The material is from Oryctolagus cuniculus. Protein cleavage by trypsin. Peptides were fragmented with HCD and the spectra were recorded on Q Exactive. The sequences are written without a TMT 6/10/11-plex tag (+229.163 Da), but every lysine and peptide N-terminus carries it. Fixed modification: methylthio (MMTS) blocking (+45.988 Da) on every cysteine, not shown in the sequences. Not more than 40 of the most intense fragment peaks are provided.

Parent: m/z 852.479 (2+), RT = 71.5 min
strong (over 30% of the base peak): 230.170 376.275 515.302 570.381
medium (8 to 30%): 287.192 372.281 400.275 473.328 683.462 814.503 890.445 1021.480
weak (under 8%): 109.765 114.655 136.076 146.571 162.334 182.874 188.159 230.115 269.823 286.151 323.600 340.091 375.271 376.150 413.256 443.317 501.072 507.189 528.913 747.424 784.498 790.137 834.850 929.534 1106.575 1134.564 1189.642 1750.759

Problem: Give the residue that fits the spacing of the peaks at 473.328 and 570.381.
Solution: Subtraction gives 97.053, which matches the residue mass of proline (P) (97.053).

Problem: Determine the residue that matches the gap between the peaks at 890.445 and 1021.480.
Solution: Subtraction gives 131.035, which matches the residue mass of methionine (M) (131.040).

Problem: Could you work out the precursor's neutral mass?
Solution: The m/z less the proton mass (1.00728), all multiplied by 2, is 1702.943 Da.

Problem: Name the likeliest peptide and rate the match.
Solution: GLDPYN[Deamidated]MLPPK
Posterior probability: 99%

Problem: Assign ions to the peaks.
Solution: 376.275 is y1 | 473.328 is y2 | 570.381 is y3 | 683.462 is y4 | 814.503 is y5 | 929.534 is y6 | 1189.642 is y8 | 287.192 is b1 | 400.275 is b2 | 515.302 is b3 | 890.445 is b6 | 1021.480 is b7 | 1134.564 is b8 | 372.281 is a2 | 1106.575 is a8 | 376.150 is int DPY | 507.189 is int PYN[Deamidated]M | 136.076 is Imm-Y | 230.170 is whole tag

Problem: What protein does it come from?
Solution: Cytochrome c oxidase subunit 5B, mitochondrial (COX5B, G1TCZ0), residues 58 to 68.

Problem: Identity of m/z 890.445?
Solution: The peak at m/z 890.445 is b6: the first 6 residues (GLDPYN), charge 1+.

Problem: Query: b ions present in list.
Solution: b1, b2, b3, b6, b7 and b8.

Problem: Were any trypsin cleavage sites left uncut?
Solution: No site was missed.